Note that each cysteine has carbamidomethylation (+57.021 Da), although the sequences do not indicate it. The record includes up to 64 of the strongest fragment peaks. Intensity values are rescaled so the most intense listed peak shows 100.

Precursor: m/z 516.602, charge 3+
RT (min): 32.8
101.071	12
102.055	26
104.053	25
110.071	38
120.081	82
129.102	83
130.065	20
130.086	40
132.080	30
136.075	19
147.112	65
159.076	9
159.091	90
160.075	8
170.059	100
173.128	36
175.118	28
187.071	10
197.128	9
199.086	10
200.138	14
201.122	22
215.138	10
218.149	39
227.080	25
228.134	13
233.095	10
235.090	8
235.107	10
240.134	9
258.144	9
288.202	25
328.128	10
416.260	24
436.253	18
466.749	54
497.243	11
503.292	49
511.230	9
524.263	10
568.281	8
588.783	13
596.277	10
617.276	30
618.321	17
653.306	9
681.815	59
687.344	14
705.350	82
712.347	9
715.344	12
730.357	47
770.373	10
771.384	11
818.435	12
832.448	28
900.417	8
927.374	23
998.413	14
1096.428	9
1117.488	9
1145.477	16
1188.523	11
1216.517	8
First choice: KETEEILSDSGLAR
Estimated confidence: 0.99
Modified residues: none; Calculated monoisotopic mass: 1546.7839 Da; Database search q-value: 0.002; From protein: Uncharacterized protein LOC116287130 isoform X1 (LOC116287130, A0A6P8HAV6); Protein positions: 335-348; Neutral mass: 1546.784 Da
Fragment annotation: y7 at 705.350 | y5 at 503.292 | b6 at 730.357 | b5 at 617.276 | y1 at 175.118 | imm E at 102.055 | y4 at 416.260 | y6 at 618.321 | b13^2 at 687.344 | y8 at 818.435 | b2 at 258.144 | b6-18 at 712.347 | b2-18 at 240.134

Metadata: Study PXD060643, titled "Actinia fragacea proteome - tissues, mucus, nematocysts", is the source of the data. This sample is of Actinia fragacea origin. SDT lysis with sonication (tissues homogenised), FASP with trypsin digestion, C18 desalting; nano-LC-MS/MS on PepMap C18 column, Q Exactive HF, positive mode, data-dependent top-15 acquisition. Protease used: trypsin. The experiment used Q Exactive HF as its mass spectrometer.